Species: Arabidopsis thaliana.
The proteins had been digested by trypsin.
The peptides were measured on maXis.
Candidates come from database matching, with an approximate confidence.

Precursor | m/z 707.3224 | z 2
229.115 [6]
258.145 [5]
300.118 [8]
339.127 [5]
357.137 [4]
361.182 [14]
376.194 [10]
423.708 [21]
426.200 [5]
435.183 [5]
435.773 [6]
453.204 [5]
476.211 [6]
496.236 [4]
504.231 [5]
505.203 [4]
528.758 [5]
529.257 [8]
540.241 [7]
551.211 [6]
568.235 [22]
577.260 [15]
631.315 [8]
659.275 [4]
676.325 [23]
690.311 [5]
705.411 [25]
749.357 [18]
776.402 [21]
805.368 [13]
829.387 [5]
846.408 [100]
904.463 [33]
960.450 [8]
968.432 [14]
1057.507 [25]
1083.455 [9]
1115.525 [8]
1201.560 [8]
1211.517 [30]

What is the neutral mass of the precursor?
In daltons, 1412.630, from (m/z − 1.00728) × 2.

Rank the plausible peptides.
DPSGPNPPFEGSGR
Confidence in the match: high, 99%
Could also be: none

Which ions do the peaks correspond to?
ion	m/z
b3	300.12
b4-H2O	339.13
b4	357.14
y4	376.19
y8 2+	423.71
y10 2+	529.26
a6	540.24
b6-NH3	551.21
b6	568.24
y7	749.36
y8-NH3	829.39
y8	846.41
y9	960.45
y10	1057.51
y12	1201.56
Apparently also in the isolation window: SIGADYEVTDGER/2 at m/z 706.32, with b3 258.15, y3 361.18, y4 476.21, y5 577.26, y6 676.33, y7 805.37, y8 968.43, y9 1083.46, y11 1211.52